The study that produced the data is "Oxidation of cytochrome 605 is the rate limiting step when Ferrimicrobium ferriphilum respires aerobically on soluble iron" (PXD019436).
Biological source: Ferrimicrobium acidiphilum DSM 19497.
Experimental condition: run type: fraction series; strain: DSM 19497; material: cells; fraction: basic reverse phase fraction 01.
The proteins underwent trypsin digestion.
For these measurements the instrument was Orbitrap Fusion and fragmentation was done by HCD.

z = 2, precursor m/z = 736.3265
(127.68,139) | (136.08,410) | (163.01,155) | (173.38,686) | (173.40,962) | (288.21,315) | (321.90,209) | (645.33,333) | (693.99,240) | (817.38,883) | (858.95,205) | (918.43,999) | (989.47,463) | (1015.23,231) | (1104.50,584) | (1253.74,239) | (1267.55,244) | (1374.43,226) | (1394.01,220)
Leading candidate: GFYDATGDGQGDIR
Estimated probability: 99%
Other candidates: nothing close
Calculated monoisotopic mass: 1470.6375 Da
Explained intensity: 55%
Cleavages seen: 7 of 13
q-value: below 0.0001
From protein: maltose alpha-D-glucosyltransferase (treS, A0A0D8FYM6)
Measured neutral mass: 1470.638 Da
Peak labels: 288.21 [y2]; 645.33 [y6]; 817.38 [y8]; 918.43 [y9]; 989.47 [y10]; 1104.50 [y11]; 1267.55 [y12]; 136.08 [Y immonium]